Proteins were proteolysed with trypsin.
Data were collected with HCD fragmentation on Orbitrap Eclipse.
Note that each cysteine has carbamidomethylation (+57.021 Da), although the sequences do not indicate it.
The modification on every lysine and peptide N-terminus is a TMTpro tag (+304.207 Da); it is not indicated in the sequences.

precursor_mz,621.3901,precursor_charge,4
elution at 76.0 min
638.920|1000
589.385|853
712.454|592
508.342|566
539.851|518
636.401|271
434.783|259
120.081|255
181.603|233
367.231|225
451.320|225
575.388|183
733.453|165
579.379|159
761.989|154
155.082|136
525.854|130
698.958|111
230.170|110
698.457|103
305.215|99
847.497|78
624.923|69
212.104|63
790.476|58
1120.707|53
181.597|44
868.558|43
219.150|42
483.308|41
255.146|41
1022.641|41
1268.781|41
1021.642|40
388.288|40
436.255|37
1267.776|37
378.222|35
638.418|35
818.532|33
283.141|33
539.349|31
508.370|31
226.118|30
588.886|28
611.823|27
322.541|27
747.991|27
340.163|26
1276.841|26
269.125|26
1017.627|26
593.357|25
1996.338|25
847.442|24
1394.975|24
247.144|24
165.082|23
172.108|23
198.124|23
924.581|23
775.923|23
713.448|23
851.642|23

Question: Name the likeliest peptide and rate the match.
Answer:
1) MKPLVVFVLGGPGAGK	high, 99%

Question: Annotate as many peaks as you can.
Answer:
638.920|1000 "b6++"
589.385|853 "b5++"
712.454|592 "b7++"
508.342|566 "y2"
539.851|518 "b4++"
636.401|271 "y4"
434.783|259 "b2++"
120.081|255 "F immonium"
181.603|233 "?"
367.231|225 "y5++"
451.320|225 "y1"
575.388|183 "?"
733.453|165 "y5"
579.379|159 "y3"
761.989|154 "b8++"
155.082|136 "GP internal"
525.854|130 "?"
698.958|111 "?"
230.170|110 "?"
698.457|103 "?"
305.215|99 "cleaved tag"
847.497|78 "y7"
624.923|69 "?"
212.104|63 "GGP internal"
790.476|58 "y6"
1120.707|53 "?"
181.597|44 "?"
868.558|43 "b2"
219.150|42 "VF-CO internal"
483.308|41 "b3++"
255.146|41 "?"
1022.641|41 "?"
1268.781|41 "?"
1021.642|40 "?"
388.288|40 "?"
436.255|37 "b1"
1267.776|37 "?"
378.222|35 "?"
638.418|35 "?"
818.532|33 "b9++"
283.141|33 "GPGA internal"
539.349|31 "?"
508.370|31 "?"
226.118|30 "PGA internal"
588.886|28 "?"
611.823|27 "?"
322.541|27 "?"
747.991|27 "?"
340.163|26 "?"
1276.841|26 "b6"
269.125|26 "GGPG internal"
1017.627|26 "?"
593.357|25 "?"
1996.338|25 "?"
847.442|24 "?"
1394.975|24 "?"
247.144|24 "VF internal"
165.082|23 "?"
172.108|23 "?"
198.124|23 "?"
924.581|23 "?"
775.923|23 "?"
713.448|23 "?"
851.642|23 "?"

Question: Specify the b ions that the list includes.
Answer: b1, b2, b3, b4, b5, b6, b7, b8 and b9.

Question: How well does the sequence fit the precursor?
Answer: From the calculated m/z, 621.3904, an error of -0.6 ppm follows.